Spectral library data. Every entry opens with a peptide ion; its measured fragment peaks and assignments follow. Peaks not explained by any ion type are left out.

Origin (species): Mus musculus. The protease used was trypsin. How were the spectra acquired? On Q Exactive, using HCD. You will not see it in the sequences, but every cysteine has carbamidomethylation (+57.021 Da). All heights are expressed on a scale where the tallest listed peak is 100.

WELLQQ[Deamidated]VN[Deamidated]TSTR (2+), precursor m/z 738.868
#1 159.091 42 immonium W
#2 175.118 9 y1
#3 199.180 11 internal-LL-CO
#4 227.175 5 internal-LL
#5 242.149 6 internal-LQ
#6 243.133 5 internal-EL
#7 288.133 26 a2
#8 316.128 100 b2
#9 363.197 6 y3
#10 429.212 35 b3
#11 459.219 8 y8-H2O²⁺
#12 464.245 42 y4
#13 579.272 21 y5
#14 678.340 29 y6
#15 789.377 5 y7-H2O
#16 807.382 46 y7
#17 917.430 11 y8-H2O
#18 918.416 22 y8-NH3
#19 935.440 62 y8
#20 1048.524 54 y9
#21 1161.609 47 y10
#22 1290.651 14 y11
Match confidence: 99%

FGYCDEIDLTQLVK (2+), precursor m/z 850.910
#1 120.080 28 immonium F
#2 129.102 9 y1-H2O
#3 130.086 7 y1-NH3
#4 133.042 13 immonium C(cam)
#5 136.075 100 immonium Y
#6 147.112 13 y1
#7 177.101 4 a2
#8 205.096 10 b2
#9 230.113 6 internal-TQ
#10 246.180 10 y2
#11 276.064 14 internal-CD
#12 324.100 6 internal-YC
#13 343.196 7 internal-LTQ
#14 359.264 10 y3
#15 368.159 12 b3
#16 381.122 4 internal-GYC
#17 405.106 15 internal-CDE
#18 439.127 6 internal-YCD
#19 458.223 5 internal-DLTQ
#20 470.297 4 y4-NH3
#21 487.323 7 y4
#22 588.370 16 y5
#23 643.217 4 b5
#24 701.453 14 y6
#25 816.480 35 y7
#26 929.563 24 y8
#27 1058.604 14 y9
#28 1173.633 30 y10
#29 1333.664 17 y11
Match confidence: 99%

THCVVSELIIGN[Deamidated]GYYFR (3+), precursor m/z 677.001
#1 175.118 23 y1
#2 239.113 10 b2
#3 322.187 9 y2
#4 399.144 13 b3
#5 485.248 10 y3
#6 498.212 14 b4
#7 597.279 27 b5
#8 705.333 45 y5
#9 795.344 25 b7-H2O
#10 813.354 45 b7
#11 820.359 27 y6
#12 877.383 100 y7
#13 926.437 53 b8
#14 990.469 37 y8
#15 1039.524 18 b9
Match confidence: 99%